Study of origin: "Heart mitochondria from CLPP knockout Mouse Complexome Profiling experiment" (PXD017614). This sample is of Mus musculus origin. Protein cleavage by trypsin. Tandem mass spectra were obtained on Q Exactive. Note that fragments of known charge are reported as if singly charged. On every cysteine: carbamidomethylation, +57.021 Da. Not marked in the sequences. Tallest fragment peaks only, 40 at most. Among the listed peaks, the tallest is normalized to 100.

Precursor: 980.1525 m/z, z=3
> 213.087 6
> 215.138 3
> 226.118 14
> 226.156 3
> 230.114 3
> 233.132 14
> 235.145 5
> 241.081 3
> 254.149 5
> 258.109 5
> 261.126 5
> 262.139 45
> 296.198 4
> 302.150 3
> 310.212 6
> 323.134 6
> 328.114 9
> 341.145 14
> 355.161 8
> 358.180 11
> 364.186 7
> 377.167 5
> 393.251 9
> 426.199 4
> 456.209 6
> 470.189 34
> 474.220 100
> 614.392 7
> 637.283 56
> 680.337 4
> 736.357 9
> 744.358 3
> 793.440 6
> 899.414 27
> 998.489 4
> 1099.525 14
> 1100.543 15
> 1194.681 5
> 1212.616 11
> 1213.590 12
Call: DPQEPIM[Oxidation]KEEIFGPVLTVYVYPDDK
Confidence in the match: 99%
Other contenders: nothing close
Modified residues: oxidation on M7; Molecular formula: C135H204N28O43S; Calculated monoisotopic mass: 2937.4358 Da; Mass error: -0.0 ppm; Explained intensity: 86%; Cleavages seen: 12 of 24; Organism: Mus musculus; Order taken from the database: D1-P2, P5-V15, D24-K25
Ion assignments: 213.087: b2, 215.138: int. LT, 226.118: int. PQ, 230.114: int. QE-CO, 233.132: int. IM[Oxidation]-CO, 254.149: int. GPV, 258.109: int. QE, 261.126: int. IM[Oxidation], 262.139: y2, 302.150: int. FGP, 310.212: int. PVL, 323.134: b3-H2O, 328.114: int. PDD, 341.145: b3, 355.161: int. PQE, 358.180: int. PIM[Oxidation], 364.186: int. TVY, 377.167: y3, 426.199: int. YVY, 456.209: y4-H2O, 470.189: b4, 474.220: y4, 637.283: y5, 736.357: y6, 744.358: int. PIM[Oxidation]KEE, 899.414: y7, 998.489: y8, 1099.525: y9, 1212.616: y10